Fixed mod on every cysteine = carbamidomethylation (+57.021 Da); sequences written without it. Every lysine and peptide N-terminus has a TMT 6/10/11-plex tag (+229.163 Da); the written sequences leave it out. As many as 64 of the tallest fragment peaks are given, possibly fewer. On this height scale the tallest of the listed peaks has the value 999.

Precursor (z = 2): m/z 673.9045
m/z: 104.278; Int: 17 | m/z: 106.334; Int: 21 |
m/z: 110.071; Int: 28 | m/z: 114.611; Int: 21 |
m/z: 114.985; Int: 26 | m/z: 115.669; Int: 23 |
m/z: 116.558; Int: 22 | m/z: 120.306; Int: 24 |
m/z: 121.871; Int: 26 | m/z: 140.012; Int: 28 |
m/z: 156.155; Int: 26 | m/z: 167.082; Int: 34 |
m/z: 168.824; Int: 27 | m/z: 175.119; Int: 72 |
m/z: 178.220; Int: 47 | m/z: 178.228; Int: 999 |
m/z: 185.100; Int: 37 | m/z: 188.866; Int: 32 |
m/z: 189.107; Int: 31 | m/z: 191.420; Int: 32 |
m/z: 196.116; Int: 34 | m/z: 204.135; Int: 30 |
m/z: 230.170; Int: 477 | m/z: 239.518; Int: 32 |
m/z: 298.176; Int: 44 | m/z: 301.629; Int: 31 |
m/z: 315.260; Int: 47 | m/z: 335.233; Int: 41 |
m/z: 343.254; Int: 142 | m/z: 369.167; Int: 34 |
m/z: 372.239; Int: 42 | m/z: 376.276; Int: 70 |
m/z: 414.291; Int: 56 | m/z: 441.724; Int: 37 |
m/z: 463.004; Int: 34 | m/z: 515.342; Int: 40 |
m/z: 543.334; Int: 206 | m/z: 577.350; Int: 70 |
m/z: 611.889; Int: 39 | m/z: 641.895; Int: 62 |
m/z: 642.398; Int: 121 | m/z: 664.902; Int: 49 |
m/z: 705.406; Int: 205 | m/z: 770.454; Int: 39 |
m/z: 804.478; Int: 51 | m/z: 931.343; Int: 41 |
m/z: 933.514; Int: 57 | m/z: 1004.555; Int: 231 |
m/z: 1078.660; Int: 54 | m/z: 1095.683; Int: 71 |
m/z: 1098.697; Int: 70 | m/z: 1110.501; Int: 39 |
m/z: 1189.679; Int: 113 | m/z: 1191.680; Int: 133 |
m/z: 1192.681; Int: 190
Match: IAEVGAGGSK
P(correct): 0.99
Modified residues: only the fixed ones
Elemental formula: C53[13C]8H105N13[15N]2O18
Monoisotopic mass: 1345.7971 Da
Precursor mass error: -2.0 ppm
Matched intensity: 40%
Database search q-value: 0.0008
Precursor neutral mass: 1345.794 Da
Residues the ladder does not order: G5-A6, G7-S9
Fragment annotation:
- y1, 376.28
- y4, 577.35
- y6, 705.41
- y7, 804.48
- y8, 933.51
- y9, 1004.56
- b1, 343.25
- b2, 414.29
- b3, 543.33
- b4, 642.40
- b6, 770.45
- a1, 315.26
- a3, 515.34
- parent-H2O++, 664.90
- tag ion, 230.17

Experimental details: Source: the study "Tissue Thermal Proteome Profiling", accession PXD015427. Sample organism: Rattus norvegicus. Peptides were generated by digestion with trypsin. The fragmentation method was HCD, and the measurements were made on Q Exactive.